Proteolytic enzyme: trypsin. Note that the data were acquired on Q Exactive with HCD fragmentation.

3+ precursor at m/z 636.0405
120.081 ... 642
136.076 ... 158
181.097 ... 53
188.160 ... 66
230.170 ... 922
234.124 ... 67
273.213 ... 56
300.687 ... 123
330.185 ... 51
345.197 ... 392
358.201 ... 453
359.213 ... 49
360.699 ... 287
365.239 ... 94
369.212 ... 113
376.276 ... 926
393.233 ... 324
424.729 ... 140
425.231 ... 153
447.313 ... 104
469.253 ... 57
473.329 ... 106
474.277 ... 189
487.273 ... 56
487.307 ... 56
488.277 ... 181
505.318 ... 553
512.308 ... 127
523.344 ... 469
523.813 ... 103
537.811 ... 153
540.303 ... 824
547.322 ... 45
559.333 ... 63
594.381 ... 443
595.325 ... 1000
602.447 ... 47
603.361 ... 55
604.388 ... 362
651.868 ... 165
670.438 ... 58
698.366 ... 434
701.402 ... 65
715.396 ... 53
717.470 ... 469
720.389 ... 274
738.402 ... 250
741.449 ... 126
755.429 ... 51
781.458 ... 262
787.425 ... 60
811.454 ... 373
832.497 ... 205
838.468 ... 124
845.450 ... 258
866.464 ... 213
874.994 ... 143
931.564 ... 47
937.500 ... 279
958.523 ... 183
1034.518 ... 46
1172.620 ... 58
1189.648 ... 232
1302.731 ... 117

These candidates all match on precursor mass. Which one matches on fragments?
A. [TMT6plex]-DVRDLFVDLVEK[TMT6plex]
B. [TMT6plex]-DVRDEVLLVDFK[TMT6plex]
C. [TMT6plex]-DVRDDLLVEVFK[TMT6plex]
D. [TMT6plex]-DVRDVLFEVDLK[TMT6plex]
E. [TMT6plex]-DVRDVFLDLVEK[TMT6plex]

The answer is A. How many b and y ions match? 18 for A, 7 for B, 7 for C, 11 for D and 16 for E.

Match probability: 0.99
Assignments:
ion	m/z
b8++	595.33
y1	376.28
intact tag	230.17
imm F	120.08
y2	505.32
y4	717.47
b4++	358.20
b4-NH3	698.37
b1	345.20
b5-NH3	811.45
y3	604.39
y11++	781.46
b8	1189.65
y5	832.50
b6-NH3	958.52
b6++	488.28
b9++	651.87
b7++	537.81
b3++	300.69
b9	1302.73
b10++	701.40
b8-NH3	1172.62
y2-H2O	487.31
b4	715.40
y6	931.56